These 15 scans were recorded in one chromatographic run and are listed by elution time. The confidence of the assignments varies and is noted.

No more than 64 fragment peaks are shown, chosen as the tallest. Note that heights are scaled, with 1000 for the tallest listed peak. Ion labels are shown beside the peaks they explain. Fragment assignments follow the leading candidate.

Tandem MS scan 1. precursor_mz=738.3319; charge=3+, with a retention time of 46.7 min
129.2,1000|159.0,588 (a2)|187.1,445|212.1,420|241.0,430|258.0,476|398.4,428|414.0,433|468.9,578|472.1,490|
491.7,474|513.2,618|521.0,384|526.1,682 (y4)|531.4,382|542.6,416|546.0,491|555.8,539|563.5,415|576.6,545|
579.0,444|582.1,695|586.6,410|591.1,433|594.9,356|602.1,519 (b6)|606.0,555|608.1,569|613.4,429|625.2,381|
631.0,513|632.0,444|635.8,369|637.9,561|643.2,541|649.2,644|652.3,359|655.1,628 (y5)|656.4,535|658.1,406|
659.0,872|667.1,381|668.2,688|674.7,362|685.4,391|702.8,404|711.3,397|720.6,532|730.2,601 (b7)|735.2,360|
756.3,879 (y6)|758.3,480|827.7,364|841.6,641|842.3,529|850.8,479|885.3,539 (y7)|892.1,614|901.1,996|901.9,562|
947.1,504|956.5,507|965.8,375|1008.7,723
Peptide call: VSQTGEKSES[+79.9663]TNETEIHEK
Match probability: 35%
Other possibilities: VSQTGEKS[+79.9663]ESTNETEIHEK (25%); VSQT[+79.9663]GEKSESTNETEIHEK (20%); VSQTGEKSEST[+79.9663]NETEIHEK (15%)
The fragments leave the site open.

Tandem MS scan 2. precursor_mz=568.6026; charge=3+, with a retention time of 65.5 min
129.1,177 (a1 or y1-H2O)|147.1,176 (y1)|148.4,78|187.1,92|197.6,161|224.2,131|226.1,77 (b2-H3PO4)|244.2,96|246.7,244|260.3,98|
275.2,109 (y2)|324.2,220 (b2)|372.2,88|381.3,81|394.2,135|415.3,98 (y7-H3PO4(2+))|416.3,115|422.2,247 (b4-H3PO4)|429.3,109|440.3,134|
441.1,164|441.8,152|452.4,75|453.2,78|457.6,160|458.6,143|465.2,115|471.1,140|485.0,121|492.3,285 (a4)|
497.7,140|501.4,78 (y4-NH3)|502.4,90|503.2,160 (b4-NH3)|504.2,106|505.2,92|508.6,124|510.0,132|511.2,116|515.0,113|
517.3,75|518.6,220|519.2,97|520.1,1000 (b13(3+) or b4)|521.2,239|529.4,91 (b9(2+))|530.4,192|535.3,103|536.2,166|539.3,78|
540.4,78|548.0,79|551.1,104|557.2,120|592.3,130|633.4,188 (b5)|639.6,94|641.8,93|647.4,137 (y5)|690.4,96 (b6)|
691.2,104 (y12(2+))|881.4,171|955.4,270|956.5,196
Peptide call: RS[+79.9663]PVIGSS[+79.9663]LENEKK
Match probability: 65%
Other possibilities: RS[+79.9663]PVIGS[+79.9663]SLENEKK (30%)
The fragments leave the site open.

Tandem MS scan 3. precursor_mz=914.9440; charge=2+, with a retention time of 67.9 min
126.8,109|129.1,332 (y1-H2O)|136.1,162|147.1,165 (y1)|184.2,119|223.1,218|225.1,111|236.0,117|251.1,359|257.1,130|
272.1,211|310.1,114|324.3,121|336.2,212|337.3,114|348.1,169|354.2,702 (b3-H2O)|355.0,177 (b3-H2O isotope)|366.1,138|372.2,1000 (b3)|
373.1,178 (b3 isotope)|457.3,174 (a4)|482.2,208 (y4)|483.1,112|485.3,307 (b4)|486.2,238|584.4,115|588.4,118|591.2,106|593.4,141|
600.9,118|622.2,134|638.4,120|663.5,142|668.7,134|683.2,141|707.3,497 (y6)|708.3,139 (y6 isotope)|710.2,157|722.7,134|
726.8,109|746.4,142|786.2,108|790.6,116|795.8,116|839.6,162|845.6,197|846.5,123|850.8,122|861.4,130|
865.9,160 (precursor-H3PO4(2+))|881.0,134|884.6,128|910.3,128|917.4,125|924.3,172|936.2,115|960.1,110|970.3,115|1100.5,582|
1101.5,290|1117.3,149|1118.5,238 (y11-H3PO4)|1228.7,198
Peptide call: FSHIKPSASS[+79.9663]PQSTFK
Match probability: 45%
Other possibilities: FSHIKPS[+79.9663]ASSPQSTFK (40%); FSHIKPSAS[+79.9663]SPQSTFK (10%)
The fragments leave the site open.

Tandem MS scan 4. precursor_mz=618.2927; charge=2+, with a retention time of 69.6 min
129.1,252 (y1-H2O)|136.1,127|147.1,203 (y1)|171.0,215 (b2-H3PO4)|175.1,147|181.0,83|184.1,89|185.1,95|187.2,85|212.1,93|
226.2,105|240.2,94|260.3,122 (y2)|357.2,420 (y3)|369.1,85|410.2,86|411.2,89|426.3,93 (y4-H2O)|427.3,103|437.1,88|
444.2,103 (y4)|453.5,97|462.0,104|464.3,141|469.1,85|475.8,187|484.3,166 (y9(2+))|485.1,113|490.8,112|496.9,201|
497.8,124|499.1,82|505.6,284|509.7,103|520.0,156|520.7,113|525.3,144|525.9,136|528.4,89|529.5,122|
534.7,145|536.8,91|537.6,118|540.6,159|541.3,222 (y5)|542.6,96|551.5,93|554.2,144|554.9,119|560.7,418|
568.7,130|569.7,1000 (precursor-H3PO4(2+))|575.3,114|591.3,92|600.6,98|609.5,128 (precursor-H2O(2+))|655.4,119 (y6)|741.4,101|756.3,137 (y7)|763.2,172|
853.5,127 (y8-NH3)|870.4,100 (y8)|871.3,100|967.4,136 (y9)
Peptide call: ST[+79.9663]PNTNPSPLK
Match probability: 70%
Other possibilities: S[+79.9663]TPNTNPSPLK (30%)
The fragments leave the site open.

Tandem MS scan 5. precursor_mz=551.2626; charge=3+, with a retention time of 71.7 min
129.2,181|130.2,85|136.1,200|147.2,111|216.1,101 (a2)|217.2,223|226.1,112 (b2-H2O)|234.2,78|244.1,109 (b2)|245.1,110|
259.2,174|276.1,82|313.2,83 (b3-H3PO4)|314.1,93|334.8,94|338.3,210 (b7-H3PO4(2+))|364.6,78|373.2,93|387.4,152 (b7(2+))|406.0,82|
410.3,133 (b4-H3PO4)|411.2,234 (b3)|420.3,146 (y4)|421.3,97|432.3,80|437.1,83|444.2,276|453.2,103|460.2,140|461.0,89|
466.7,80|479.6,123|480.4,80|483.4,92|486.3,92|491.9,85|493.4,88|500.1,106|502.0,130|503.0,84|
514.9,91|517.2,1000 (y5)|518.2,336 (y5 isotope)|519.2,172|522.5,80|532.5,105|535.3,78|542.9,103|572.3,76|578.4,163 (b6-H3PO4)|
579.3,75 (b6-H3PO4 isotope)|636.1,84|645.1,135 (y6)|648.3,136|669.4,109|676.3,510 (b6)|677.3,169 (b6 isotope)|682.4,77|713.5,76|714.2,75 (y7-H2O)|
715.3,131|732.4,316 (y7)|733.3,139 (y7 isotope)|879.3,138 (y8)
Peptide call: SRS[+79.9663]PPAPFSQPSTGR
Match probability: 90%
Other possibilities: S[+79.9663]RSPPAPFSQPSTGR (10%)
The fragments leave the site open.
Mods: phosphorylation on S3 | Chemical formula: C67H107N22O25P | Cleavages seen: 8 of 14 | Stretches of unproven order: S1-R2, P4-A6, S12-R15

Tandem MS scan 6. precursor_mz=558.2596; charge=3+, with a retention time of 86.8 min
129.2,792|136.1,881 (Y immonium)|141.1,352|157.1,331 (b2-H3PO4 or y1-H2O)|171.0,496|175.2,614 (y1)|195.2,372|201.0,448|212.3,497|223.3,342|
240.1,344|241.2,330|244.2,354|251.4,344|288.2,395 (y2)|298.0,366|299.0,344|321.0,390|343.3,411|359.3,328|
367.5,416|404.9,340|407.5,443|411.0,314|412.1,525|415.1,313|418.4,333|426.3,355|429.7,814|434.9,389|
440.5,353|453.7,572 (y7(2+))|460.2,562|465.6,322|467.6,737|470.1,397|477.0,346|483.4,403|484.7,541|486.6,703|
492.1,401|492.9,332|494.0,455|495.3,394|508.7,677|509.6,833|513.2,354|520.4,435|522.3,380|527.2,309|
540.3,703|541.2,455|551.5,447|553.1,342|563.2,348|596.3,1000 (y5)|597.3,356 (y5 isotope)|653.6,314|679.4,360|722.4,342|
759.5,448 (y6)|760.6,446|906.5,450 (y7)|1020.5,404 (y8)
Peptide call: SS[+79.9663]TVTPNFYGNHLR
Match probability: 50%
Other possibilities: S[+79.9663]STVTPNFYGNHLR (35%); SSTVT[+79.9663]PNFYGNHLR (5%)
The fragments leave the site open.

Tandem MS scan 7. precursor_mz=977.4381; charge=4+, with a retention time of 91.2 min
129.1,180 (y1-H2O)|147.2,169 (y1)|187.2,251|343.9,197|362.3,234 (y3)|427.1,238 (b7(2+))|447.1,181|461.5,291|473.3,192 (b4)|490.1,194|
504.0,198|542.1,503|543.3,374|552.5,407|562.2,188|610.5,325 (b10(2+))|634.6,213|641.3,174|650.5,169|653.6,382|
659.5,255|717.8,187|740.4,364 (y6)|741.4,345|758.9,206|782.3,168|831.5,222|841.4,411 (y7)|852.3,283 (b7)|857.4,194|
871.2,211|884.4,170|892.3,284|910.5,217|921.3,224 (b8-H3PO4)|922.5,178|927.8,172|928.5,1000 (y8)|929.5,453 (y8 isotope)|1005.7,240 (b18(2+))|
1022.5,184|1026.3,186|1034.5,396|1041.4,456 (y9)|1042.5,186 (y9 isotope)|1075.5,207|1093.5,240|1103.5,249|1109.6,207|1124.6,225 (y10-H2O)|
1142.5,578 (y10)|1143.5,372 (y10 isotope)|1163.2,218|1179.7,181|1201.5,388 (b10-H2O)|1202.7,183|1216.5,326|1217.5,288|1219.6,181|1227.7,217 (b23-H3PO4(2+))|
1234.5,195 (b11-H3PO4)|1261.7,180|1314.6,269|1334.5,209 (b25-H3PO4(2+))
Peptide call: TTRNS[+79.9663]PDS[+79.9663]ISIPNSGANHGNENQNVTISTSYQNTK
Match probability: 75%
Other possibilities: TT[+79.9663]RNSPDS[+79.9663]ISIPNSGANHGNENQNVTISTSYQNTK (10%); T[+79.9663]TRNSPDS[+79.9663]ISIPNSGANHGNENQNVTISTSYQNTK (5%)
The fragments leave the site open.

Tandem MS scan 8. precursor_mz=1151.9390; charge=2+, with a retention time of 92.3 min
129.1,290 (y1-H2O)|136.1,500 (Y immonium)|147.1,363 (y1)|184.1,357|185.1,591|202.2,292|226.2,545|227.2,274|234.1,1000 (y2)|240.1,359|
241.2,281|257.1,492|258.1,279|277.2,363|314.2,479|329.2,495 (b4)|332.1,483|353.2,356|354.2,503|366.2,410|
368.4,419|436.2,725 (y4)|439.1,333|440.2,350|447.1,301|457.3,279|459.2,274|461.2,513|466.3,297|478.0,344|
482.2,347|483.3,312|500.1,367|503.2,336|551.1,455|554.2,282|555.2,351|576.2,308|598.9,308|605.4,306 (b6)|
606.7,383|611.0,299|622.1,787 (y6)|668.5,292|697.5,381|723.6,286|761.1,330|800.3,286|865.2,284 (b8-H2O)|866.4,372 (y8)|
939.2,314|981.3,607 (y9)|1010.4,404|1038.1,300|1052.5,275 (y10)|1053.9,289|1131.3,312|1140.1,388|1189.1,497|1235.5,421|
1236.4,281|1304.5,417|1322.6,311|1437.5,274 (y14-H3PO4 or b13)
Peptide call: GSPSFEYDS[+79.9663]NSADEDSVSDSK
Match probability: 40%
Other possibilities: GSPSFEYDSNS[+79.9663]ADEDSVSDSK (25%); GSPSFEY[+79.9663]DSNSADEDSVSDSK (15%); GS[+79.9663]PSFEYDSNSADEDSVSDSK (5%)
The fragments leave the site open.

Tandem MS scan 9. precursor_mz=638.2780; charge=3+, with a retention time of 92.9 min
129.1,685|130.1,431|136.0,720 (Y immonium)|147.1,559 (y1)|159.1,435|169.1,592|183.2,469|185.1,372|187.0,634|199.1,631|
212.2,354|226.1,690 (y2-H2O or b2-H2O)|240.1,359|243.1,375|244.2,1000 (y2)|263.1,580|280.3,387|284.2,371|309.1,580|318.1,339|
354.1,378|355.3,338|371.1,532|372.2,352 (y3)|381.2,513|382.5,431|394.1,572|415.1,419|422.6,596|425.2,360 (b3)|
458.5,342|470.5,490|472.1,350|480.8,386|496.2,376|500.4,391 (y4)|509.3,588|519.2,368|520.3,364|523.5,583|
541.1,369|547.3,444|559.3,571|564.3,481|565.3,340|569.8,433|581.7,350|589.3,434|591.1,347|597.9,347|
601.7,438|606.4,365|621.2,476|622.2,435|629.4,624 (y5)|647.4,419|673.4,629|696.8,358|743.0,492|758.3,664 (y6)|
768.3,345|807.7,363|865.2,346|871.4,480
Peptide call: ENT[+79.9663]LS[+79.9663]SSYLEEQKPK
Match probability: 35%
Other possibilities: ENT[+79.9663]LSS[+79.9663]SYLEEQKPK (25%); ENT[+79.9663]LSSS[+79.9663]YLEEQKPK (15%); ENT[+79.9663]LSSSY[+79.9663]LEEQKPK (5%)
The fragments leave the site open.

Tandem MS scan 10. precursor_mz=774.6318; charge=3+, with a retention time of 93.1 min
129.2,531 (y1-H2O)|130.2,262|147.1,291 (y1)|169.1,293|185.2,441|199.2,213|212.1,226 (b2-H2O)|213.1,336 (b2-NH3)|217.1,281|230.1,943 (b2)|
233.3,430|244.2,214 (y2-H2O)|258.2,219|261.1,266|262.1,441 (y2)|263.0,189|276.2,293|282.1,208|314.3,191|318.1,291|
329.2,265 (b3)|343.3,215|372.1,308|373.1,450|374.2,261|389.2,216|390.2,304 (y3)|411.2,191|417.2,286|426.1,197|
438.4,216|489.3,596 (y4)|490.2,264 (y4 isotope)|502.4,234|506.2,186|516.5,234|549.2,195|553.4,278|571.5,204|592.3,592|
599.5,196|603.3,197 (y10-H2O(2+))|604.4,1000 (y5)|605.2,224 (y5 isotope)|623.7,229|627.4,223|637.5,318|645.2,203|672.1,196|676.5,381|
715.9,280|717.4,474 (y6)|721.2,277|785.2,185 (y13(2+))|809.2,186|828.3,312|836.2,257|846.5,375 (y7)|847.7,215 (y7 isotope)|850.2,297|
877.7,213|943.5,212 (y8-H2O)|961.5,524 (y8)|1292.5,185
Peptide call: DNVGNSS[+79.9663]DTEDM[+15.9949]DEIDVQDK
Match probability: 40%
Other possibilities: DNVGNS[+79.9663]SDTEDM[+15.9949]DEIDVQDK (40%); DNVGNSSDT[+79.9663]EDM[+15.9949]DEIDVQDK (20%)
The fragments leave the site open.

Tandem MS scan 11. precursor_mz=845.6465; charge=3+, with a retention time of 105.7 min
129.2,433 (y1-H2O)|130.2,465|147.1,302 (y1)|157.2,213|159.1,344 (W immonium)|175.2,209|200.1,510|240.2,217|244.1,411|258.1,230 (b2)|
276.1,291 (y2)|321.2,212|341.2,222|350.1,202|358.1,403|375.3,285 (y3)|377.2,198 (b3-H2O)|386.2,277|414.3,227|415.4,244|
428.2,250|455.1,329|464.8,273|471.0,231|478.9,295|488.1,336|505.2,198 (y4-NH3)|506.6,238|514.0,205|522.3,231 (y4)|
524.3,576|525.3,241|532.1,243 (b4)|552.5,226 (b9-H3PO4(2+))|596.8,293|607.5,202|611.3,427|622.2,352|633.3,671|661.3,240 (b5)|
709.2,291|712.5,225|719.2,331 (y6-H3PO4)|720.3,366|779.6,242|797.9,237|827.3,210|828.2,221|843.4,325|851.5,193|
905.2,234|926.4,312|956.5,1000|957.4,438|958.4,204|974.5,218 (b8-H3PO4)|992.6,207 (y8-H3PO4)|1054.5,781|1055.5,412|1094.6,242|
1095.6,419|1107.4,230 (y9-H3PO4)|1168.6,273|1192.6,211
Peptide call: EQHHEDS[+79.9663]EEEDSWS[+79.9663]QFVEK
Match probability: 60%
Other possibilities: EQHHEDS[+79.9663]EEEDS[+79.9663]WSQFVEK (30%)
The fragments leave the site open.

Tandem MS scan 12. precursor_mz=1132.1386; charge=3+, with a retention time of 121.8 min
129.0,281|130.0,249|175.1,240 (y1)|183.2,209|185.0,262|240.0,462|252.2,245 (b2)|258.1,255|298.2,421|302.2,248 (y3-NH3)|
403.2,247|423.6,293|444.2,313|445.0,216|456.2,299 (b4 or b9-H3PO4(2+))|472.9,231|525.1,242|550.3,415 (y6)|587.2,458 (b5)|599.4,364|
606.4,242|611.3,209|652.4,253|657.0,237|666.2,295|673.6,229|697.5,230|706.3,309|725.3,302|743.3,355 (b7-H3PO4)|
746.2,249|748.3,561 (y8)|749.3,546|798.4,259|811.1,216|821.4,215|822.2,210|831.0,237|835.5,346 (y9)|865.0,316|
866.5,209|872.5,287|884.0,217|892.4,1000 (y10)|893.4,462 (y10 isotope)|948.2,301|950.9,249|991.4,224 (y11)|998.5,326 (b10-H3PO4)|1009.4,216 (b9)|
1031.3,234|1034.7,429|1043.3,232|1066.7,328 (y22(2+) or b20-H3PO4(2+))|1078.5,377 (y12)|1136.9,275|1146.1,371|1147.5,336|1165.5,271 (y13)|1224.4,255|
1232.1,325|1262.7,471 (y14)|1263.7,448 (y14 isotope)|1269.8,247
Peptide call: HNFGMSS[+79.9663]PASS[+79.9663]PVTWDPSSPSSVGSPTSGSGSR
Match probability: 30%
Other possibilities: HNFGMSS[+79.9663]PASSPVTWDPSS[+79.9663]PSSVGSPTSGSGSR (30%); HNFGMS[+79.9663]SPASS[+79.9663]PVTWDPSSPSSVGSPTSGSGSR (5%); HNFGMS[+79.9663]SPASSPVTWDPSS[+79.9663]PSSVGSPTSGSGSR (5%)
The fragments leave the site open.

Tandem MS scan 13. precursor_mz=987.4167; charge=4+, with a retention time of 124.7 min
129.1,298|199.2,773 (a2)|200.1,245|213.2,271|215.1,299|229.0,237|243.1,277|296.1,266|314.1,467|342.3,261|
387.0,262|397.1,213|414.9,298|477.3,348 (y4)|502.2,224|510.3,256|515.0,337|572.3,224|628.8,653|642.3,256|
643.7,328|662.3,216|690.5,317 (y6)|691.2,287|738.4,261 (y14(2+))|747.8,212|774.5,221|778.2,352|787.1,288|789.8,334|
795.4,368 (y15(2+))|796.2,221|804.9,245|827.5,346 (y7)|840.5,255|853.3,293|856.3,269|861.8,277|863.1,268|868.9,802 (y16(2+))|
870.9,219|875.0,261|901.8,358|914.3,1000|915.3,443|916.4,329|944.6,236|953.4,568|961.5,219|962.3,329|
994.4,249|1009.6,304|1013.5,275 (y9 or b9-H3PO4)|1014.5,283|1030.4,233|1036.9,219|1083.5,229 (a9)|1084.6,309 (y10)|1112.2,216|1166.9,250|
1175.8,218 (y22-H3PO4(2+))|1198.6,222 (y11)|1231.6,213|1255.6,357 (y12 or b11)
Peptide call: LLPDTT[+79.9663]LNYGSDEES[+79.9663]DNGEFNGYGNAVSHNVNTSR
Match probability: 20%
Other possibilities: LLPDT[+79.9663]TLNYGSDEES[+79.9663]DNGEFNGYGNAVSHNVNTSR (20%); LLPDTT[+79.9663]LNYGS[+79.9663]DEESDNGEFNGYGNAVSHNVNTSR (10%); LLPDT[+79.9663]TLNYGS[+79.9663]DEESDNGEFNGYGNAVSHNVNTSR (10%)
The fragments leave the site open.

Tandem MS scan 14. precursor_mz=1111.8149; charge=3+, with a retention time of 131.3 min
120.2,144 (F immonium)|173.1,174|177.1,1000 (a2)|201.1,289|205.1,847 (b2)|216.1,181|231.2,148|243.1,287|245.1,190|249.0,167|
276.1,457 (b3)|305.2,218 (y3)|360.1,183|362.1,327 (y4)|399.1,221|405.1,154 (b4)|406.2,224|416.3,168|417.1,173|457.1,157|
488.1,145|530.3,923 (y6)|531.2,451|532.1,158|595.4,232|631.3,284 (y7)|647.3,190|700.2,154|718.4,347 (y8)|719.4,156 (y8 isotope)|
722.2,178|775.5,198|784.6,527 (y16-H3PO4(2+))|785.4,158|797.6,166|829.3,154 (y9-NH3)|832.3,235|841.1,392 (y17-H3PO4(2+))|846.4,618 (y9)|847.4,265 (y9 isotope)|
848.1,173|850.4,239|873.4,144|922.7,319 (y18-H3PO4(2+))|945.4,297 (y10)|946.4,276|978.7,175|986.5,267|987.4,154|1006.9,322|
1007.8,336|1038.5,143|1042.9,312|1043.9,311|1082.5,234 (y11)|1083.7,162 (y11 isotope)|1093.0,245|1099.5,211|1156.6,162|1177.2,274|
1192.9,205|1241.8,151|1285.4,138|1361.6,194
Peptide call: GFAEDGDEDDVLEYIGS[+79.9663]ETEHVQSTPAGGTK
Match probability: 50%
Other possibilities: GFAEDGDEDDVLEYIGSET[+79.9663]EHVQSTPAGGTK (45%)
The fragments leave the site open.

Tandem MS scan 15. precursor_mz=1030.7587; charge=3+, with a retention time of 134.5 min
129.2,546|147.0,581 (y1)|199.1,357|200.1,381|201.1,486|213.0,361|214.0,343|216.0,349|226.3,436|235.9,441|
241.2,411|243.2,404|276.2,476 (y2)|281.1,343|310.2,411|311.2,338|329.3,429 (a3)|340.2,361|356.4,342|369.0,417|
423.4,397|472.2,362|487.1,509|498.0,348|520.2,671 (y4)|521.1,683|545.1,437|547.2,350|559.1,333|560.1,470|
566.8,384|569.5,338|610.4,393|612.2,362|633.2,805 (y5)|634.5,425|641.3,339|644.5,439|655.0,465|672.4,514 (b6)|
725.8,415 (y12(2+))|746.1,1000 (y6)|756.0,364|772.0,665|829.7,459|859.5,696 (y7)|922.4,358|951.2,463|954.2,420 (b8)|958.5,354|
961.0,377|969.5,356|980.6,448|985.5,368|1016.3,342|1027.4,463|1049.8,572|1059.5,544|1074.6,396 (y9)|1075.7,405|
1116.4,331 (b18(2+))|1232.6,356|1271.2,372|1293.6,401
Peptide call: KIDESVS[+79.9663]DEEFDS[+79.9663]DMESQLIIDEEK
Match probability: 60%
Other possibilities: KIDES[+79.9663]VSDEEFDS[+79.9663]DMESQLIIDEEK (20%); KIDES[+79.9663]VS[+79.9663]DEEFDSDMESQLIIDEEK (10%)
The fragments leave the site open.

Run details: The sample comes from Saccharomyces cerevisiae. Protease for the digest: trypsin. Data were collected on Orbitrap Fusion Lumos. Fragment masses are of low resolution, good to about 0.5 m/z.